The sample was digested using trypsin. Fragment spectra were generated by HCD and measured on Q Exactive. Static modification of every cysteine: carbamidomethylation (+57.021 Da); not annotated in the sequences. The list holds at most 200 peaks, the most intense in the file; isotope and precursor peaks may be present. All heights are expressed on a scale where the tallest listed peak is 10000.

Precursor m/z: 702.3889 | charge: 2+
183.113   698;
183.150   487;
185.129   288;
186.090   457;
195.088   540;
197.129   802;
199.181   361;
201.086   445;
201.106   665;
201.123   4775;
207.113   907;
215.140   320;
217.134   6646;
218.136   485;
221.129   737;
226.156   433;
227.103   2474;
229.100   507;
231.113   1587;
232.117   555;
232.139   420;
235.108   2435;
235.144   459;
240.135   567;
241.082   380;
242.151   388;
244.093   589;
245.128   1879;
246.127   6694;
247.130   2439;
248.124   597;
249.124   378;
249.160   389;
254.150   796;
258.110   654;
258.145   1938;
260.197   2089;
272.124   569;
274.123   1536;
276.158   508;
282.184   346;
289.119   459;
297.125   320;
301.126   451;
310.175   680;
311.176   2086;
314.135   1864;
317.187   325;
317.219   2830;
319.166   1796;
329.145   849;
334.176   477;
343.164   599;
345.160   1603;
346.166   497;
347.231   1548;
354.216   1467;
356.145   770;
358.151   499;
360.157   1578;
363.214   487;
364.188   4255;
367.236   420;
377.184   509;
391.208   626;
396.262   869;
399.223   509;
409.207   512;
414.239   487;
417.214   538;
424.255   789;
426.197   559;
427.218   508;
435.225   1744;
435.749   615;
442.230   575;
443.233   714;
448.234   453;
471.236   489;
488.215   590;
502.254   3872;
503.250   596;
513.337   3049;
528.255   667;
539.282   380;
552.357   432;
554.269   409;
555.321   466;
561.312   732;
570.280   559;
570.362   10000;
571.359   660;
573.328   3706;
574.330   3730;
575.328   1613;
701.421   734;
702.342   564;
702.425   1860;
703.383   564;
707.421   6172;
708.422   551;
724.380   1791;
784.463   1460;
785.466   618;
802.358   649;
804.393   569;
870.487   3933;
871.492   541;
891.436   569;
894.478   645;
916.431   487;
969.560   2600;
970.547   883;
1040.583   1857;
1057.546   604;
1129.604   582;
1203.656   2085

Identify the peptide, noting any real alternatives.
  SLYAVYHGPVGLK (0.99)

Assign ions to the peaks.
m/z 570.362: y6
m/z 707.421: y7
m/z 201.123: b2
m/z 364.188: b3
m/z 870.487: y8
m/z 513.337: y5
m/z 317.219: y3
m/z 969.560: y9
m/z 260.197: y2
m/z 1203.656: y11
m/z 1040.583: y10
m/z 435.225: b4
m/z 354.216: y7^2
m/z 254.150: internal GPV
m/z 183.113: b2-H2O
m/z 391.208: internal HGPV
m/z 435.749: y8^2
m/z 891.436: b8
m/z 708.422: y7 isotope
m/z 871.492: y8 isotope
m/z 417.214: b4-H2O
m/z 358.151: internal YHG
m/z 471.236: internal AVYH
m/z 334.176: internal YAV
m/z 367.236: internal PVGL

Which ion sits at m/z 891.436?
mz=891.436; ion=b8; description=the first 8 residues (SLYAVYHG), charge 1+

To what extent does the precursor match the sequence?
The calculated m/z equals 702.3877; accordingly, the error equals +1.7 ppm.

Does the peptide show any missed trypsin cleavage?
None were missed.

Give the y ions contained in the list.
y2, y3, y5, y6, y7, y8, y9, y10 and y11.